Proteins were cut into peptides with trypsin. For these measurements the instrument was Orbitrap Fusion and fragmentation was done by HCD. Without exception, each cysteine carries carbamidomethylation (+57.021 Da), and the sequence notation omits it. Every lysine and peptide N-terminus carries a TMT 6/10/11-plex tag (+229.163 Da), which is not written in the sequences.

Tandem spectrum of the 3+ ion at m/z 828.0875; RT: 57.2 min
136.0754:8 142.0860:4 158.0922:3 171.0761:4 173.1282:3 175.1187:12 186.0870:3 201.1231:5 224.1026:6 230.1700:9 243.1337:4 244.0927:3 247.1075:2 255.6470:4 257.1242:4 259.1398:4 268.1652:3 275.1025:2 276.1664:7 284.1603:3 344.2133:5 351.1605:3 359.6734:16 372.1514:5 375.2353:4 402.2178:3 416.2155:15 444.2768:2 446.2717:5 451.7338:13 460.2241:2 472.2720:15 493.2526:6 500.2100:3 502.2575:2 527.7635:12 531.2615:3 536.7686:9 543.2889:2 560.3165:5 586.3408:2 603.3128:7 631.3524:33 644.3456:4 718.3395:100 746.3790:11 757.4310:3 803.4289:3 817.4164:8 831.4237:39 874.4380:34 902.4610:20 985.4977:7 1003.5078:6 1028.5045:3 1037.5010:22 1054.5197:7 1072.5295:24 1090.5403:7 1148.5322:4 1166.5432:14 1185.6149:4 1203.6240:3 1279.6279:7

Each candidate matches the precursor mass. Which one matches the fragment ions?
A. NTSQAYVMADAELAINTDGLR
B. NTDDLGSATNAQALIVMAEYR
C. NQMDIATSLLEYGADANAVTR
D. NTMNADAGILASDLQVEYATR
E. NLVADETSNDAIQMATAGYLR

C, NQMDIATSLLEYGADANAVTR. b and y ion matches: 2 for A, 3 for B, 21 for C, 3 for D and 2 for E.

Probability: 0.99
Annotation: 718.34 [b4], 831.42 [b5], 874.44 [y9], 631.35 [y6], 1072.53 [b8-H2O], 1037.50 [y10], 902.46 [b6], 472.27 [b2], 1166.54 [y11], 175.12 [y1], 746.38 [y7], 230.17 [intact tag], 136.08 [Imm-Y], 817.42 [y8], 1090.54 [b8], 603.31 [b3], 985.50 [b7-H2O], 1279.63 [y12], 276.17 [y2], 1003.51 [b7], 344.21 [b1], 201.12 [int(SL)], 560.32 [y5], 446.27 [y4], 372.15 [int(ADAN)], 243.13 [int(LE)], 1185.61 [b9-H2O], 259.14 [y2-NH3], 257.12 [int(ANA)], 1148.53 [y11-H2O], 375.24 [y3], 173.13 [int(SL-CO)], 186.09 [int(AN)], 803.43 [a5], 158.09 [y1-NH3], 1203.62 [b9], 244.09 [int(GAD)], 444.28 [a2], 543.29 [y5-NH3]